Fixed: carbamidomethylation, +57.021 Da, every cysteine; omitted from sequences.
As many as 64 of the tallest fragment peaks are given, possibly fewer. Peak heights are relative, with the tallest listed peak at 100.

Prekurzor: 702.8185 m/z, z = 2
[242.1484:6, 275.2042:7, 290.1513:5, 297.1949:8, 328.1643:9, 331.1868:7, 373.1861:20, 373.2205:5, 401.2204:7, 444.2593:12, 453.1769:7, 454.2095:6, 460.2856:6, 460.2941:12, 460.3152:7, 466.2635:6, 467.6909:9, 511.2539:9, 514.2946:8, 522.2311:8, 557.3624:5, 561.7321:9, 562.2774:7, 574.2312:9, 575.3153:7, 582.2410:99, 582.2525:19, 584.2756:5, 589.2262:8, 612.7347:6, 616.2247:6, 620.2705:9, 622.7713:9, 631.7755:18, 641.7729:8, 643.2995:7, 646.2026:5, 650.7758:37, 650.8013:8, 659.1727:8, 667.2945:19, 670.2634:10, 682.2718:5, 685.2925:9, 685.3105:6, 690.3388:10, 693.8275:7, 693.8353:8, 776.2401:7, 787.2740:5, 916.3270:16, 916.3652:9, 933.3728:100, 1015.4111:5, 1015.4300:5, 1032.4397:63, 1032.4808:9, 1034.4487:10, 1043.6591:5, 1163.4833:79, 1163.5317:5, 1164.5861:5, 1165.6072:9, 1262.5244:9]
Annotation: 275.2042 (y2), 460.2856 (y4), 575.3153 (y5), 690.3388 (y6), 933.3728 (y7), 1032.4397 (y8), 1163.4833 (y9), 582.2410 (y9++), 1262.5244 (y10), 631.7755 (y10++), 667.2945 (y11++), 242.1484 (b3), 373.1861 (b4), 916.3270 (y7-NH3), 1015.4111 (y8-NH3), 622.7713 (y10-H2O++), 401.2204 (internal-AVMV)
Leading candidate: AAVMVY[Phospho]DDANKK (prob. 99%)
Modified residues: phosphorylation on Y6
Calculated monoisotopic mass: 1403.6156 Da
Precursor mass error: +4.9 ppm
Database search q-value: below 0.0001
Source protein: Protein enabled homolog (ENAH, Q8N8S7)
Taxon: Homo sapiens
Measured neutral mass: 1403.622 Da

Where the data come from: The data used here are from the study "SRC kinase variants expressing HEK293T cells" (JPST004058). Taxonomy: Homo sapiens. Sample details: strain: HEK293T; material: cell lysate; extract: TiO2 phosphopeptide enrichment. The proteins were cleaved with trypsin.